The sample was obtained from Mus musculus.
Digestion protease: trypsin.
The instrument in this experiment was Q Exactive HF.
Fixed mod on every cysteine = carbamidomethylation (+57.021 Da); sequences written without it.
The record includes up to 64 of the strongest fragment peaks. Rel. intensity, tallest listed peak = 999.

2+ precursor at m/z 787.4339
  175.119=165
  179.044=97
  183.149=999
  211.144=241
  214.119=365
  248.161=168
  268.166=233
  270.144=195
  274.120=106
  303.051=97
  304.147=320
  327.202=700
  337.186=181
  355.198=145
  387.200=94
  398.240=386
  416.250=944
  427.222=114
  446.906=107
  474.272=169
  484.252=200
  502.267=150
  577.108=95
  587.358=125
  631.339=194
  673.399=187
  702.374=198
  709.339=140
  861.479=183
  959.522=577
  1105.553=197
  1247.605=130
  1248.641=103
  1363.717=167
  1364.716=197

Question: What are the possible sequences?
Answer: PIGSFLGSLASQPATK
How sure: confident

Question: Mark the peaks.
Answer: y2 (248.161); y4 (416.250); y6 (631.339); y7 (702.374); y10 (959.522); y14 (1363.717); b2 (211.144); b3 (268.166); b4 (355.198); b5 (502.267); y4-H2O (398.240); b4-H2O (337.186); b5-H2O (484.252); a2 (183.149); a4 (327.202); a5 (474.272); internal PAT (270.144); y14 M+1 (1364.716)